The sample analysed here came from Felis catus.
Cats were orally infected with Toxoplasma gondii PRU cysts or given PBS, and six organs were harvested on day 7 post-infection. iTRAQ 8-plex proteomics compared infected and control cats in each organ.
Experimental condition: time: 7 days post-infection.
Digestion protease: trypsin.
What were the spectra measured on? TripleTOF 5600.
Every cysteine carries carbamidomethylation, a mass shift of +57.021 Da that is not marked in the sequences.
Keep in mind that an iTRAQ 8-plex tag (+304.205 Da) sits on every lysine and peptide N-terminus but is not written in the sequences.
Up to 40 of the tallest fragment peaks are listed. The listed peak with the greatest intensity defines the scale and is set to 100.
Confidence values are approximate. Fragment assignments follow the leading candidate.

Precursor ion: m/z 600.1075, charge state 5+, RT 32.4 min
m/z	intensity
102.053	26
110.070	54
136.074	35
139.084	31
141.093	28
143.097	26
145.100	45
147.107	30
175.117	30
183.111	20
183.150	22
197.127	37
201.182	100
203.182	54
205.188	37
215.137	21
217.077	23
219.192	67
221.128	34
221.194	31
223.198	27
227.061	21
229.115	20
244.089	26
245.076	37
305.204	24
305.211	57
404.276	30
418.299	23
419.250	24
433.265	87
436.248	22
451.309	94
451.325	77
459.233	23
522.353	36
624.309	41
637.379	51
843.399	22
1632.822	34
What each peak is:
  451.33 y1
  522.35 y2
  637.38 y3
  433.27 b1
  1632.82 b11
  102.05 imm(E)
  305.21 tag ion
Top candidate: QLEDERNSLQDQLDEEIDAK 90%
Mods: only the fixed ones
Precursor error: -6.1 ppm
Share of listed intensity explained: 24%
Bonds covered: 5 of 19
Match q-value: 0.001
Protein match: Myosin heavy chain 11 (MYH11, A0ABI7XLU1)
Residues: 1347-1366
Species: Felis catus